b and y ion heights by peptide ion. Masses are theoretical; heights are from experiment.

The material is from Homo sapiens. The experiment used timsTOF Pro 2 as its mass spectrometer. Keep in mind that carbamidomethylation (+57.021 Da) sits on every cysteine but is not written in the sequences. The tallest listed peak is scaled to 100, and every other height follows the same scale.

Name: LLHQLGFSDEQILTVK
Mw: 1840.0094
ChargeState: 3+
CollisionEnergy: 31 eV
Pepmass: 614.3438
ms2:
- [303.192, 52, "b5^2"]
- [347.229, 43, "y3"]
- [364.234, 43, "b3"]
- [405.237, 99, "b7^2"]
- [460.313, 36, "y4"]
- [473.266, 43, "y8^2"]
- [506.267, 62, "b9^2"]
- [516.782, 100, "y9^2"]
- [570.788, 94, "b10^2"]
- [573.397, 30, "y5"]
- [605.377, 61, "b5"]
- [662.398, 53, "b6"]
- [701.456, 54, "y6"]
- [809.467, 31, "b7"]
- [830.498, 17, "y7"]
- [896.499, 30, "b8"]
- [945.525, 19, "y8"]
- [1011.526, 38, "b9"]
- [1032.557, 18, "y9"]
- [1140.568, 6, "b10"]

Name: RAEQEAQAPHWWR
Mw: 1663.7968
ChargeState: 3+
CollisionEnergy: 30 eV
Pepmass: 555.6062
ms2:
- [342.672, 25, "y4^2"]
- [357.188, 100, "b3"]
- [391.198, 47, "y5^2"]
- [407.196, 82, "b7^2"]
- [426.717, 37, "y6^2"]
- [485.247, 24, "b4"]
- [490.746, 42, "y7^2"]
- [547.278, 49, "y3"]
- [559.771, 38, "b10^2"]
- [614.289, 28, "b5"]
- [684.336, 29, "y4"]
- [685.326, 14, "b6"]
- [781.389, 47, "y5"]
- [813.385, 23, "b7"]
- [852.426, 43, "y6"]
- [884.422, 21, "b8"]

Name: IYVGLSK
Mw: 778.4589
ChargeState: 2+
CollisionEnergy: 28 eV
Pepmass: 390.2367
ms2:
- [234.145, 19, "y2"]
- [347.229, 13, "y3"]
- [404.250, 33, "y4"]
- [503.319, 100, "y5"]
- [633.361, 2, "b6"]
- [666.382, 43, "y6"]

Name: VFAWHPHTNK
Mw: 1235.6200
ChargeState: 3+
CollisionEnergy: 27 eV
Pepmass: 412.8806
ms2:
- [261.156, 20, "y2"]
- [318.181, 29, "b3"]
- [362.203, 46, "y3"]
- [367.191, 52, "y6^2"]
- [460.230, 53, "y7^2"]
- [495.749, 30, "y8^2"]
- [499.262, 36, "y4"]
- [569.283, 41, "y9^2"]
- [596.315, 100, "y5"]
- [641.319, 27, "b5"]
- [733.374, 63, "y6"]
- [919.453, 34, "y7"]
- [990.490, 10, "y8"]

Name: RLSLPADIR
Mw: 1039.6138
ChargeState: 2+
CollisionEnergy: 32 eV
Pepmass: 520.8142
ms2:
- [288.203, 81, "y2"]
- [403.230, 66, "y3"]
- [474.267, 100, "y4"]
- [567.361, 64, "b5"]
- [638.398, 62, "b6"]
- [684.404, 83, "y6"]
- [866.509, 74, "b8"]
- [884.520, 91, "y8"]

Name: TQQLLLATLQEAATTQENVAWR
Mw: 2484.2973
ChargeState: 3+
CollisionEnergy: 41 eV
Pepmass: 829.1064
ms2:
- [230.114, 95, "b2"]
- [358.172, 89, "b3"]
- [361.198, 54, "y2"]
- [432.235, 100, "y3"]
- [471.256, 59, "b4"]
- [502.251, 59, "y8^2"]
- [531.304, 48, "y4"]
- [552.775, 99, "y9^2"]
- [584.340, 99, "b5"]
- [645.347, 52, "y5"]
- [697.424, 66, "b6"]
- [768.461, 56, "b7"]
- [774.389, 62, "y6"]
- [869.509, 67, "b8"]
- [902.448, 69, "y7"]
- [982.593, 71, "b9"]
- [1003.496, 89, "y8"]
- [1008.031, 49, "y18^2"]
- [1104.543, 58, "y9"]
- [1110.652, 24, "b10"]
- [1175.580, 80, "y10"]
- [1192.632, 46, "y21^2"]
- [1246.617, 49, "y11"]
- [1310.731, 51, "b12"]
- [1375.660, 27, "y12"]
- [1503.719, 24, "y13"]

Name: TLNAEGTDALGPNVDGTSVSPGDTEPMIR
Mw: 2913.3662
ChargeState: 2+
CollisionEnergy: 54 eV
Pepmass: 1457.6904
ms2:
- [516.296, 100, "y4"]
- [687.331, 71, "b7"]
- [802.358, 56, "b8"]
- [873.395, 59, "b9"]
- [986.479, 51, "b10"]
- [1015.488, 9, "y9"]
- [1102.520, 59, "y10"]
- [1254.596, 42, "b13"]
- [1353.664, 50, "b14"]

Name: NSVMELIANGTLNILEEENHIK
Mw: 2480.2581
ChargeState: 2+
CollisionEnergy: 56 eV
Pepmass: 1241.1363
ms2:
- [301.151, 100, "b3"]
- [511.299, 89, "y4"]
- [674.318, 77, "b6"]
- [787.402, 50, "b7"]
- [858.439, 67, "b8"]
- [1011.511, 80, "y8"]
- [1452.769, 48, "y12"]

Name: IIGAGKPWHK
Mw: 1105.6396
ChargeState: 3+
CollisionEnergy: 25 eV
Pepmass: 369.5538
ms2:
- [284.172, 99, "y2"]
- [348.203, 73, "y5^2"]
- [376.714, 18, "y6^2"]
- [412.232, 38, "y7^2"]
- [412.245, 44, "b8^2"]
- [440.743, 71, "y8^2"]
- [470.251, 48, "y3"]
- [497.285, 40, "y9^2"]
- [567.304, 100, "y4"]
- [695.399, 40, "y5"]
- [752.420, 81, "y6"]
- [823.457, 38, "y7"]
- [823.482, 57, "b8"]
- [880.479, 51, "y8"]

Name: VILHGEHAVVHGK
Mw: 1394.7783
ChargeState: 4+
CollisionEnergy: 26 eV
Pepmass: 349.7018
ms2:
- [204.134, 34, "y2"]
- [341.193, 100, "y3"]
- [374.217, 16, "y7^2"]
- [440.262, 77, "y4"]
- [535.778, 52, "y10^2"]
- [539.330, 19, "y5"]
- [610.367, 38, "y6"]
- [747.426, 50, "y7"]
- [876.469, 52, "y8"]
- [933.490, 40, "y9"]